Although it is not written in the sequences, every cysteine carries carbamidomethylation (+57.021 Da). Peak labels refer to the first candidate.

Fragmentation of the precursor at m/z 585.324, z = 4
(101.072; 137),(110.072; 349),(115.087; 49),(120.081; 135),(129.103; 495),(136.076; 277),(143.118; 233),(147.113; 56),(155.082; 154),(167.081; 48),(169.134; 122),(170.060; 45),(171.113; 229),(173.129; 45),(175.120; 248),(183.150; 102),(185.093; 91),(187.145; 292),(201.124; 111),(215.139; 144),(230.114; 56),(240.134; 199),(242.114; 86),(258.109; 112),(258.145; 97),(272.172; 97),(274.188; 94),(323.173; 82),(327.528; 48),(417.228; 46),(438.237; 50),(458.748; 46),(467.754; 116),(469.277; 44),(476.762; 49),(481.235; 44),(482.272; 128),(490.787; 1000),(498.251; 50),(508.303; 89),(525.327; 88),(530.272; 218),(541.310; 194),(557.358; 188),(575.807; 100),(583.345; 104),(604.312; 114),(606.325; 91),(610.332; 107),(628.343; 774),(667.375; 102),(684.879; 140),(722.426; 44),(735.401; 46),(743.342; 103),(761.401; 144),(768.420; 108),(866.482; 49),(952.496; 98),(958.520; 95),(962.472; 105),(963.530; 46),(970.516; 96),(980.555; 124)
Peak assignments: 175.120 is y(1) +R, 272.172 is y(2) +P, 525.327 is y(4) +PR, 980.555 is y(9), 490.787 is y(9)(2+), 327.528 is y(9)(3+), 541.310 is y(10)(2+) +T, 628.343 is y(12)(2+) +SS, 684.879 is y(13)(2+) +L, 735.401 is y(14)(2+) +T, 171.113 is b(2) +VA, 667.375 is b(7), 768.420 is b(8) +T, 970.516 is b(10) +TT, 508.303 is y(4)-NH3, 722.426 is y(6)-NH3, 866.482 is y(8)-NH3, 963.530 is y(9)-NH3, 482.272 is y(9)-NH3(2+), 952.496 is b(10)-H2O, 476.762 is b(10)-H2O(2+), 143.118 is a(2), 155.082 is internal-PG, 173.129 is internal-LS-CO, 187.145 is internal-TL-CO, 201.124 is internal-LS, 215.139 is internal-TL, 240.134 is internal-PAA, 242.114 is internal-PGS, 258.145 is internal-EK
Assignment: VAEKPAATTTLSSTPGSLTPRPR
Chance of being right: 99%
Modifications: none; Elemental formula: C100H172N30O34; Theoretical neutral mass: 2337.2652 Da; Matched intensity: 56%; Bond coverage: 11 of 22; Neutral mass: 2337.267 Da

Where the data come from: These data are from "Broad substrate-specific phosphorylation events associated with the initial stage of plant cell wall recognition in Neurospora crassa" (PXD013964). The sample derives from Neurospora crassa. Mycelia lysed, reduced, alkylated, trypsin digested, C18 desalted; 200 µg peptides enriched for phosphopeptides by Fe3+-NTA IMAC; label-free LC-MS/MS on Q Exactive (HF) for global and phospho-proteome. Sample conditions: strain: FGSC 2489; genotype: wild type; medium: Vogel's salts, pre-grown on 2% sucrose; treatment: cellobiose; dose: 0.5%; time: 2 minute. Protease used: trypsin.